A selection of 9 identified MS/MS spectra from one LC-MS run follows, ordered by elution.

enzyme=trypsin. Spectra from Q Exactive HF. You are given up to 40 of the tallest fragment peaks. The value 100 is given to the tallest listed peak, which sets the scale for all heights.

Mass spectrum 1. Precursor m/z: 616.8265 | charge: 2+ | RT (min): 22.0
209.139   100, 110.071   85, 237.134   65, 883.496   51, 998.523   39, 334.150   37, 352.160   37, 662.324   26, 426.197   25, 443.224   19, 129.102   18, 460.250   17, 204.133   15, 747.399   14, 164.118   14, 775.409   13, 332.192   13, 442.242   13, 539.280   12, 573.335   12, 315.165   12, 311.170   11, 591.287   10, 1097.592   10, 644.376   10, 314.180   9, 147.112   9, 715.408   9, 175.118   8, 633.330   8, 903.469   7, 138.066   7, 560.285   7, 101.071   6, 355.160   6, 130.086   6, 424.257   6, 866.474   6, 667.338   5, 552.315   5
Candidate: ISDAVSKDELR
ID confidence: 0.90
Peak annotations:
209.139   100 <unknown>, 110.071   85 <unknown>, 237.134   65 <unknown>, 883.496   51 <unknown>, 998.523   39 <unknown>, 334.150   37 <unknown>, 352.160   37 <unknown>, 662.324   26 <unknown>, 426.197   25 <unknown>, 443.224   19 <unknown>, 129.102   18 <unknown>, 460.250   17 <unknown>, 204.133   15 <unknown>, 747.399   14 <y6>, 164.118   14 <unknown>, 775.409   13 <unknown>, 332.192   13 <unknown>, 442.242   13 <unknown>, 539.280   12 <unknown>, 573.335   12 <unknown>, 315.165   12 <unknown>, 311.170   11 <unknown>, 591.287   10 <unknown>, 1097.592   10 <unknown>, 644.376   10 <unknown>, 314.180   9 <unknown>, 147.112   9 <unknown>, 715.408   9 <unknown>, 175.118   8 <y1>, 633.330   8 <unknown>, 903.469   7 <unknown>, 138.066   7 <unknown>, 560.285   7 <y10^2>, 101.071   6 <unknown>, 355.160   6 <unknown>, 130.086   6 <unknown>, 424.257   6 <unknown>, 866.474   6 <unknown>, 667.338   5 <unknown>, 552.315   5 <unknown>

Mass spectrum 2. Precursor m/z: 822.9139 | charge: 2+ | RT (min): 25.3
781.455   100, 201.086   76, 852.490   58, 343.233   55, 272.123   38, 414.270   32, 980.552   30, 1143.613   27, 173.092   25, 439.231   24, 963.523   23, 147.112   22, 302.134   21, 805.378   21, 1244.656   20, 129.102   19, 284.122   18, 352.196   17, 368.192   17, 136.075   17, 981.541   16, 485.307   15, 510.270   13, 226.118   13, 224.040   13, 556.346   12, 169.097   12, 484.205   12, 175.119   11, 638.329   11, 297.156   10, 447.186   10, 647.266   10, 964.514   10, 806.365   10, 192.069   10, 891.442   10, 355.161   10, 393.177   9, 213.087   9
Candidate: AEAETYQAPQAAAPVK
ID confidence: 0.99
Peak annotations:
781.455   100 <y8>, 201.086   76 <b2>, 852.490   58 <y9>, 343.233   55 <y3>, 272.123   38 <b3>, 414.270   32 <y4>, 980.552   30 <y10>, 1143.613   27 <y11>, 173.092   25 <a2>, 439.231   24 <int. PQAAA>, 963.523   23 <y10-NH3>, 147.112   22 <y1>, 302.134   21 <int. AET>, 805.378   21 <unknown>, 1244.656   20 <y12>, 129.102   19 <y1-H2O>, 284.122   18 <int. AET-H2O>, 352.196   17 <unknown>, 368.192   17 <int. APQA>, 136.075   17 <Imm-Y>, 981.541   16 <unknown>, 485.307   15 <y5>, 510.270   13 <unknown>, 226.118   13 <int. PQ>, 224.040   13 <unknown>, 556.346   12 <y6>, 169.097   12 <int. AP>, 484.205   12 <b5-H2O>, 175.119   11 <unknown>, 638.329   11 <unknown>, 297.156   10 <int. QAP>, 447.186   10 <unknown>, 647.266   10 <b6-H2O>, 964.514   10 <unknown>, 806.365   10 <unknown>, 192.069   10 <unknown>, 891.442   10 <unknown>, 355.161   10 <unknown>, 393.177   9 <int. TYQ>, 213.087   9 <unknown>

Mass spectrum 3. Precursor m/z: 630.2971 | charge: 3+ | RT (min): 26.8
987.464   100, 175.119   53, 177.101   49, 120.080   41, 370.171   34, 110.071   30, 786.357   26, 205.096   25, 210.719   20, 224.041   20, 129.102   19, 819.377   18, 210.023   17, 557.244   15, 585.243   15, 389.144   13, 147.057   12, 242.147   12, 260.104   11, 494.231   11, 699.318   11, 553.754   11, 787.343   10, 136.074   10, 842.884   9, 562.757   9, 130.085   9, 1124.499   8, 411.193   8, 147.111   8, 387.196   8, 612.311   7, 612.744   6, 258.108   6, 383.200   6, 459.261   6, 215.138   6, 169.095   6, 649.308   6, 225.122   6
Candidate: GFIC[+71.0371]TTAHPAGC[+71.0371]EANVR
ID confidence: 0.90
Peak annotations:
987.464   100 <y9>, 175.119   53 <y1>, 177.101   49 <a2>, 120.080   41 <Imm-F>, 370.171   34 <unknown>, 110.071   30 <Imm-H>, 786.357   26 <y14^2>, 205.096   25 <b2>, 210.719   20 <unknown>, 224.041   20 <unknown>, 129.102   19 <unknown>, 819.377   18 <y7>, 210.023   17 <unknown>, 557.244   15 <unknown>, 585.243   15 <unknown>, 389.144   13 <unknown>, 147.057   12 <unknown>, 242.147   12 <unknown>, 260.104   11 <unknown>, 494.231   11 <y9^2>, 699.318   11 <unknown>, 553.754   11 <y10-H2O^2>, 787.343   10 <unknown>, 136.074   10 <unknown>, 842.884   9 <y15^2>, 562.757   9 <y10^2>, 130.085   9 <unknown>, 1124.499   8 <unknown>, 411.193   8 <int. TTAH>, 147.111   8 <unknown>, 387.196   8 <unknown>, 612.311   7 <unknown>, 612.744   6 <unknown>, 258.108   6 <unknown>, 383.200   6 <unknown>, 459.261   6 <y4>, 215.138   6 <unknown>, 169.095   6 <int. PA>, 649.308   6 <unknown>, 225.122   6 <unknown>

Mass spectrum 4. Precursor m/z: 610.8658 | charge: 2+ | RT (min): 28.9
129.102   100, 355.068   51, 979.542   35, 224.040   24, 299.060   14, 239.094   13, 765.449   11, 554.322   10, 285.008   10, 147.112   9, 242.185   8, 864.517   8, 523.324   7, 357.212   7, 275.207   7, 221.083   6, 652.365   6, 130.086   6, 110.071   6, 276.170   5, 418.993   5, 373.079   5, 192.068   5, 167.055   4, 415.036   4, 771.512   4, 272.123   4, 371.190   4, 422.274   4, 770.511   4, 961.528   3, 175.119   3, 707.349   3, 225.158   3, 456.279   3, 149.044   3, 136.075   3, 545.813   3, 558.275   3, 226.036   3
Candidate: LKDVLETFKK
ID confidence: 0.99
Peak annotations:
129.102   100 <y1-H2O>, 355.068   51 <unknown>, 979.542   35 <y8>, 224.040   24 <unknown>, 299.060   14 <unknown>, 239.094   13 <unknown>, 765.449   11 <y6>, 554.322   10 <y9^2>, 285.008   10 <unknown>, 147.112   9 <y1>, 242.185   8 <b2>, 864.517   8 <y7>, 523.324   7 <y4>, 357.212   7 <b3>, 275.207   7 <y2>, 221.083   6 <unknown>, 652.365   6 <y5>, 130.086   6 <y1-NH3>, 110.071   6 <unknown>, 276.170   5 <unknown>, 418.993   5 <unknown>, 373.079   5 <unknown>, 192.068   5 <unknown>, 167.055   4 <unknown>, 415.036   4 <unknown>, 771.512   4 <unknown>, 272.123   4 <unknown>, 371.190   4 <unknown>, 422.274   4 <y3>, 770.511   4 <unknown>, 961.528   3 <y8-H2O>, 175.119   3 <unknown>, 707.349   3 <unknown>, 225.158   3 <b2-NH3>, 456.279   3 <b4>, 149.044   3 <unknown>, 136.075   3 <unknown>, 545.813   3 <y9-NH3^2>, 558.275   3 <unknown>, 226.036   3 <unknown>

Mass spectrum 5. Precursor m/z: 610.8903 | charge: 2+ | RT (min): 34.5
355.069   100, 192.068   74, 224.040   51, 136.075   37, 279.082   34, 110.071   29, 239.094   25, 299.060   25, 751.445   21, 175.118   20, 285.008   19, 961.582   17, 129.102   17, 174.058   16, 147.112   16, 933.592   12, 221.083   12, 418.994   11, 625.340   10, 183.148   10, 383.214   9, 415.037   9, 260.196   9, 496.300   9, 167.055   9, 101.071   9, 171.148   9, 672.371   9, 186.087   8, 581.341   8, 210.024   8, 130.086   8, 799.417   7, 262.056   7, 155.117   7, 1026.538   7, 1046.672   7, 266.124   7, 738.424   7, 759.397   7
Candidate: VIRPDIGPIIK
ID confidence: 0.90
Peak annotations:
355.069   100 <unknown>, 192.068   74 <unknown>, 224.040   51 <unknown>, 136.075   37 <unknown>, 279.082   34 <unknown>, 110.071   29 <unknown>, 239.094   25 <unknown>, 299.060   25 <unknown>, 751.445   21 <b7>, 175.118   20 <unknown>, 285.008   19 <unknown>, 961.582   17 <b9>, 129.102   17 <y1-H2O>, 174.058   16 <unknown>, 147.112   16 <y1>, 933.592   12 <a9>, 221.083   12 <unknown>, 418.994   11 <unknown>, 625.340   10 <unknown>, 183.148   10 <unknown>, 383.214   9 <unknown>, 415.037   9 <unknown>, 260.196   9 <y2>, 496.300   9 <y9-NH3^2>, 167.055   9 <unknown>, 101.071   9 <unknown>, 171.148   9 <unknown>, 672.371   9 <unknown>, 186.087   8 <unknown>, 581.341   8 <b5>, 210.024   8 <unknown>, 130.086   8 <y1-NH3>, 799.417   7 <unknown>, 262.056   7 <unknown>, 155.117   7 <unknown>, 1026.538   7 <unknown>, 1046.672   7 <unknown>, 266.124   7 <unknown>, 738.424   7 <unknown>, 759.397   7 <unknown>

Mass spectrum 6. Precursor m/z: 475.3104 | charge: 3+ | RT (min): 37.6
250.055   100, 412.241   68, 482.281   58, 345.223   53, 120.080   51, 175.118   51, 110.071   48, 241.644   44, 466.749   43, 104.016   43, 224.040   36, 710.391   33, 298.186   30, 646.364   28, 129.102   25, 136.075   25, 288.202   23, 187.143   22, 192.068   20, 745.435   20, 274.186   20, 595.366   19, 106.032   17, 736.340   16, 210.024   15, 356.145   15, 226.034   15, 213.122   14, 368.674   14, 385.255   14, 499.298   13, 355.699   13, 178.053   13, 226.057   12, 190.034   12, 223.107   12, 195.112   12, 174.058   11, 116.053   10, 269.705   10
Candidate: KKVPIIVFNPLR
ID confidence: 0.99
Peak annotations:
250.055   100 <unknown>, 412.241   68 <unknown>, 482.281   58 <unknown>, 345.223   53 <unknown>, 120.080   51 <Imm-F>, 175.118   51 <y1>, 110.071   48 <unknown>, 241.644   44 <unknown>, 466.749   43 <unknown>, 104.016   43 <unknown>, 224.040   36 <unknown>, 710.391   33 <unknown>, 298.186   30 <unknown>, 646.364   28 <y5>, 129.102   25 <b2^2>, 136.075   25 <unknown>, 288.202   23 <y2>, 187.143   22 <unknown>, 192.068   20 <unknown>, 745.435   20 <y6>, 274.186   20 <unknown>, 595.366   19 <unknown>, 106.032   17 <unknown>, 736.340   16 <unknown>, 210.024   15 <unknown>, 356.145   15 <unknown>, 226.034   15 <unknown>, 213.122   14 <unknown>, 368.674   14 <unknown>, 385.255   14 <y3>, 499.298   13 <y4>, 355.699   13 <unknown>, 178.053   13 <unknown>, 226.057   12 <unknown>, 190.034   12 <unknown>, 223.107   12 <unknown>, 195.112   12 <unknown>, 174.058   11 <unknown>, 116.053   10 <unknown>, 269.705   10 <unknown>

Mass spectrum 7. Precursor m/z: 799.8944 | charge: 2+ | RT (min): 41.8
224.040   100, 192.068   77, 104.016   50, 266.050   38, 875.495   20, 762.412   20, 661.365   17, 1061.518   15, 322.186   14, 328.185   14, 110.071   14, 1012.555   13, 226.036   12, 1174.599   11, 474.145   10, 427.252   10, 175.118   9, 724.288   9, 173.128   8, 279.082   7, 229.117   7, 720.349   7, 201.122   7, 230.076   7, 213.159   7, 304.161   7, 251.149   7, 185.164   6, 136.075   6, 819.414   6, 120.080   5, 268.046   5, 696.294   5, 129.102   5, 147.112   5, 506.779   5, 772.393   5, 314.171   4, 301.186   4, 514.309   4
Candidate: NDEDLHLTPIEFR
ID confidence: 0.99
Peak annotations:
224.040   100 <unknown>, 192.068   77 <unknown>, 104.016   50 <unknown>, 266.050   38 <unknown>, 875.495   20 <y7>, 762.412   20 <y6>, 661.365   17 <y5>, 1061.518   15 <unknown>, 322.186   14 <y2>, 328.185   14 <unknown>, 110.071   14 <Imm-H>, 1012.555   13 <y8>, 226.036   12 <unknown>, 1174.599   11 <unknown>, 474.145   10 <b4>, 427.252   10 <unknown>, 175.118   9 <y1>, 724.288   9 <b6>, 173.128   8 <unknown>, 279.082   7 <unknown>, 229.117   7 <unknown>, 720.349   7 <unknown>, 201.122   7 <unknown>, 230.076   7 <b2>, 213.159   7 <unknown>, 304.161   7 <unknown>, 251.149   7 <unknown>, 185.164   6 <unknown>, 136.075   6 <unknown>, 819.414   6 <unknown>, 120.080   5 <Imm-F>, 268.046   5 <unknown>, 696.294   5 <a6>, 129.102   5 <unknown>, 147.112   5 <unknown>, 506.779   5 <y8^2>, 772.393   5 <unknown>, 314.171   4 <unknown>, 301.186   4 <unknown>, 514.309   4 <unknown>

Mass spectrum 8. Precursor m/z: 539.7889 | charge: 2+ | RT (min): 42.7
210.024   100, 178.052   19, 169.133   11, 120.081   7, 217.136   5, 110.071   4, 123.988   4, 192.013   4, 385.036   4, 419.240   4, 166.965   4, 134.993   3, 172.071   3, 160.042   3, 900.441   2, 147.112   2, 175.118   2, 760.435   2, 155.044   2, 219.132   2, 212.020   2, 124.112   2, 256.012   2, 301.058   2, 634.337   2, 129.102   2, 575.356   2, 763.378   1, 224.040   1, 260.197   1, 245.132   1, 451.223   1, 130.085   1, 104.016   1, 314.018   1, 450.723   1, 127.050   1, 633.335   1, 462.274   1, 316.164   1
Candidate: GNFGQLMALK
ID confidence: 0.90
Peak annotations:
210.024   100 <unknown>, 178.052   19 <unknown>, 169.133   11 <unknown>, 120.081   7 <Imm-F>, 217.136   5 <unknown>, 110.071   4 <unknown>, 123.988   4 <unknown>, 192.013   4 <unknown>, 385.036   4 <unknown>, 419.240   4 <unknown>, 166.965   4 <unknown>, 134.993   3 <unknown>, 172.071   3 <b2>, 160.042   3 <unknown>, 900.441   2 <unknown>, 147.112   2 <y1>, 175.118   2 <unknown>, 760.435   2 <y7>, 155.044   2 <b2-NH3>, 219.132   2 <unknown>, 212.020   2 <unknown>, 124.112   2 <unknown>, 256.012   2 <unknown>, 301.058   2 <unknown>, 634.337   2 <unknown>, 129.102   2 <y1-H2O>, 575.356   2 <y5>, 763.378   1 <unknown>, 224.040   1 <unknown>, 260.197   1 <y2>, 245.132   1 <unknown>, 451.223   1 <unknown>, 130.085   1 <y1-NH3>, 104.016   1 <unknown>, 314.018   1 <unknown>, 450.723   1 <unknown>, 127.050   1 <unknown>, 633.335   1 <unknown>, 462.274   1 <y4>, 316.164   1 <unknown>

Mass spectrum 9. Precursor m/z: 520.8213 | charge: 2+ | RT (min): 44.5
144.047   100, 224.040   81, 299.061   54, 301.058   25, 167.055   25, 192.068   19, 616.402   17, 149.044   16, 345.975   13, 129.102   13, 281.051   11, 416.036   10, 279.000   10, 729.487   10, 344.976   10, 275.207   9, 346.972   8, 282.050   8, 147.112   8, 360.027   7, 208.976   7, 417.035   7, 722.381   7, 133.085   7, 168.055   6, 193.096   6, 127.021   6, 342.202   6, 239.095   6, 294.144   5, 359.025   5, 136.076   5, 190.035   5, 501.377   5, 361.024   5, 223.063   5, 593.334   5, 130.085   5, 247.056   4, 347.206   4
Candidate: [Gln->pyro-Glu]-QTVIDLIKK
ID confidence: 0.90
Peak annotations:
144.047   100 <unknown>, 224.040   81 <unknown>, 299.061   54 <unknown>, 301.058   25 <unknown>, 167.055   25 <unknown>, 192.068   19 <unknown>, 616.402   17 <y5>, 149.044   16 <unknown>, 345.975   13 <unknown>, 129.102   13 <y1-H2O>, 281.051   11 <unknown>, 416.036   10 <unknown>, 279.000   10 <unknown>, 729.487   10 <y6>, 344.976   10 <unknown>, 275.207   9 <y2>, 346.972   8 <unknown>, 282.050   8 <unknown>, 147.112   8 <y1>, 360.027   7 <unknown>, 208.976   7 <unknown>, 417.035   7 <unknown>, 722.381   7 <unknown>, 133.085   7 <unknown>, 168.055   6 <unknown>, 193.096   6 <unknown>, 127.021   6 <unknown>, 342.202   6 <unknown>, 239.095   6 <unknown>, 294.144   5 <b3-H2O>, 359.025   5 <unknown>, 136.076   5 <unknown>, 190.035   5 <unknown>, 501.377   5 <y4>, 361.024   5 <unknown>, 223.063   5 <unknown>, 593.334   5 <unknown>, 130.085   5 <y1-NH3>, 247.056   4 <unknown>, 347.206   4 <unknown>